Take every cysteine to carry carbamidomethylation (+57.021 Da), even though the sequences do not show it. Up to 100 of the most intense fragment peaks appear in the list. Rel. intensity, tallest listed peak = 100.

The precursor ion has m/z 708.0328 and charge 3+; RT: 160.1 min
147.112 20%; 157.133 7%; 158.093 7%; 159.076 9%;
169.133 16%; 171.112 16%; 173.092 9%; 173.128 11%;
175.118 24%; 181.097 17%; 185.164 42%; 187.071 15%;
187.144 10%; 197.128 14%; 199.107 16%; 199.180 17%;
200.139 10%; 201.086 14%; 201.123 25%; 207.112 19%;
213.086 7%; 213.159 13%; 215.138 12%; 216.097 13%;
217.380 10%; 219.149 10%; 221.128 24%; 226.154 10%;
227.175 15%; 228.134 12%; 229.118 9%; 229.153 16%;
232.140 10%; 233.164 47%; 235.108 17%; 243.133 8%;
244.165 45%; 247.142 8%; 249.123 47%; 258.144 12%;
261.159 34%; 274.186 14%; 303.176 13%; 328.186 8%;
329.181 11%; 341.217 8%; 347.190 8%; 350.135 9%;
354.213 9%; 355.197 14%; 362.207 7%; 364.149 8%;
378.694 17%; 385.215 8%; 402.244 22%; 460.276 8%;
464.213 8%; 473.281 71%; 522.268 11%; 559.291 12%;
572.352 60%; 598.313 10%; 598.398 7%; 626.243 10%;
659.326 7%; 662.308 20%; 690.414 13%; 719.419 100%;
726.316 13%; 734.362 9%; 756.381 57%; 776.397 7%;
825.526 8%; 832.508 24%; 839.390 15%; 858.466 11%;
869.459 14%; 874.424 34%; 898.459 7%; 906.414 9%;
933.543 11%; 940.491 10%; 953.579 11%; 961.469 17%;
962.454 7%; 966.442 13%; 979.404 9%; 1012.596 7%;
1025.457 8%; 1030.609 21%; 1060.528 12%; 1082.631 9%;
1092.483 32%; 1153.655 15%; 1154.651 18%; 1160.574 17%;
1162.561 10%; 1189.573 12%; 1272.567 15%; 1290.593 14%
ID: IKAEYEGDGEPTIFVAVAGR (0.99)
Mass error: +1.1 ppm
Intensity explained: 30%
Bonds covered: 12 of 19
Source protein: Bifunctional phosphoribosylaminoimidazole carboxylase/phosphoribosylaminoimidazole succinocarboxamide synthetase isoform X1 (paics, A0AB32TF25)
Precursor neutral mass: 2121.077 Da
Fragment matches: y7 (719.419), y5 (473.281), y6 (572.352), b10 (1092.483), y8 (832.508), y1 (175.118), y4 (402.244), y10 (1030.609), b12-H2O (1272.567), b12 (1290.593), y3 (303.176), int(VAG) (228.134), int(KAE) (329.181), y9 (933.543), y2 (232.140), b6 (734.362), int(YEG) (350.135), b8 (906.414), int(VAVA) (341.217), y4-NH3 (385.215), int(TIF) (362.207), y10-H2O (1012.596), y1-NH3 (158.093)
Apparently also in the isolation window: YAEFDLNDQGEIDM[+15.9949]M[+15.9949]GLK/3 at m/z 707.64, with y1 (147.112), b2 (235.108), b3 (364.149), b5 (626.243), y6 (726.316), y9 (1025.457)

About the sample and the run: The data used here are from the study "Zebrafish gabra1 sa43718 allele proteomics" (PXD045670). The sample is from Danio rerio. Sample details: material: whole brain homogenate. Protein cleavage by trypsin. Instrument | Q Exactive.